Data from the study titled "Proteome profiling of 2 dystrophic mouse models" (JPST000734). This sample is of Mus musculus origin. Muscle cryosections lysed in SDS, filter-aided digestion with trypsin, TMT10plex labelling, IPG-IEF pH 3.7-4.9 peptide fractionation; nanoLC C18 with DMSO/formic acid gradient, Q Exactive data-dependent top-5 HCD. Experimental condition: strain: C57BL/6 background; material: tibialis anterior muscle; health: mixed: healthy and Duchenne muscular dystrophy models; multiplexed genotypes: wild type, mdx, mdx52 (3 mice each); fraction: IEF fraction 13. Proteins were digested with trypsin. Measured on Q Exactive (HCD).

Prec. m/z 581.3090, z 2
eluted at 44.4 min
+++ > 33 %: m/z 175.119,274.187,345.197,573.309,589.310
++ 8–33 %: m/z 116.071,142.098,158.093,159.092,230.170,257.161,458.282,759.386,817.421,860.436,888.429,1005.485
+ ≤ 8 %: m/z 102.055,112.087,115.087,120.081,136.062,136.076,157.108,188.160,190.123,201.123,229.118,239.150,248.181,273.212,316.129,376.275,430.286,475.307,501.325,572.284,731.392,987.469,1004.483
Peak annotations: 175.119 (y1+) | 274.187 (y2+) | 589.310 (y4+) | 817.421 (y6+) | 345.197 (b1+) | 458.282 (b2+) | 573.309 (b3+) | 759.386 (b4+) | 888.429 (b5+) | 157.108 (y1-H2O+) | 158.093 (y1-NH3+) | 257.161 (y2-NH3+) | 572.284 (y4-NH3+) | 430.286 (a2+) | 731.392 (a4+) | 860.436 (a5+) | 201.123 (internal-LD-CO) | 229.118 (internal-LD) | 316.129 (internal-WE) | 102.055 (imm(E)) | 112.087 (imm(R-NH3)) | 159.092 (imm(W)) | 230.170 (cleaved tag)
Likeliest peptide: [TMT6plex]-DLDWEVR
Probability correct: 99%
Modified residues: a TMT 6/10/11-plex tag on the N-terminus; Molecular formula: C49[13C]4H81N12[15N]O16; Calculated mass: 1160.6029 Da; Precursor mass error: +0.5 ppm; Cleavages seen: 6 of 6; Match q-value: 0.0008; Protein match: Integrator complex assembly factor BRAT1 (Brat1, Q8C3R1); Residues: 646-652; Organism: Mus musculus; Measured neutral mass: 1160.603 Da; Order taken from the database: none